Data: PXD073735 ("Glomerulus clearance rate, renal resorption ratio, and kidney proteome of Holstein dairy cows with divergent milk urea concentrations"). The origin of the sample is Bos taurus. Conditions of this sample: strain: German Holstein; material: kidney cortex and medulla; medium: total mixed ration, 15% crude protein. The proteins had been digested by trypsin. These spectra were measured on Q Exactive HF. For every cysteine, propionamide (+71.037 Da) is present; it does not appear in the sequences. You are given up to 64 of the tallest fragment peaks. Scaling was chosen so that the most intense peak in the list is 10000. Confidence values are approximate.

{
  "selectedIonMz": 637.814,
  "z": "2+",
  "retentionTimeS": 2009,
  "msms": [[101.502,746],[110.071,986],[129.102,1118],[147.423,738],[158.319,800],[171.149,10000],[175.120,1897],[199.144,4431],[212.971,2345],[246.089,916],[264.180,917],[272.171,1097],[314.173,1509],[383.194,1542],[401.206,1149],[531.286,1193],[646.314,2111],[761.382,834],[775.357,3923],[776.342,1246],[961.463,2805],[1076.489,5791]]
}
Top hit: VVDSVEDEVQR (confidence 99%)
Modified residues: none; Formula: C52H87N15O22; Monoisotopic mass: 1273.6150 Da; Protein: Phenylalanine--tRNA ligase alpha subunit (FARSA, A7MBD4); Location: 128-138; Species: Bos taurus; Residues the ladder does not order: E8-Q10
Ions assigned: 171.15 a2 | 175.12 y1 | 199.14 b2 | 314.17 b3 | 383.19 b4-18 | 401.21 b4 | 531.29 y4 | 646.31 y5 | 775.36 y6 | 961.46 y8 | 1076.49 y9